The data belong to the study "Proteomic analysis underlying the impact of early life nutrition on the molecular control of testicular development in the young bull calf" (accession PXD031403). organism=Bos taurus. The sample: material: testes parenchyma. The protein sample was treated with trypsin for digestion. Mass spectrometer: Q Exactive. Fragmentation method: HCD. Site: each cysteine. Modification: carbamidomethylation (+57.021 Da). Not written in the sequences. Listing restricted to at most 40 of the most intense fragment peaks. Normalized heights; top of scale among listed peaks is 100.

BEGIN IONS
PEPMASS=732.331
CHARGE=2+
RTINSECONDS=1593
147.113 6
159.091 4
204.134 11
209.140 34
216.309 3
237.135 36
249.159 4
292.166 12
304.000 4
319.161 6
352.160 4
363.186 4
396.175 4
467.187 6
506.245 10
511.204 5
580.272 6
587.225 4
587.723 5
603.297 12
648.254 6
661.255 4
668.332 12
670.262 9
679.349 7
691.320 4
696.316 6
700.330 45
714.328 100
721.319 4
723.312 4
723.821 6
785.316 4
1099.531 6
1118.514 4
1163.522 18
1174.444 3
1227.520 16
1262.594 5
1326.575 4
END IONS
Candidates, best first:
1. HVDDLVM(ox)QM(ox)SEK - secure, 99%
Modifications: oxidation on M7 and oxidation on M9 | Formula: C59H98N16O23S2 | Share of listed intensity explained: 47% | Protein: Basement membrane-specific heparan sulfate proteoglycan core protein (LAMA1, F1MEG3) | Position in protein: 1855-1866 | Residues whose order the peaks leave open: M7-M9, S10-E11
Fragment ions: precursor-64(2+) = 700.330; b2 = 237.135; a2 = 209.140; y10-64 = 1163.522; y10 = 1227.520; b6 = 679.349; y1 = 147.113; b5 = 580.272; precursor-17(2+) = 723.821; b4 = 467.187; y11-64 = 1262.594; precursor-18(2+) = 723.312; y6-64 = 721.319; y6 = 785.316; y3 = 363.186; b3 = 352.160; y11 = 1326.575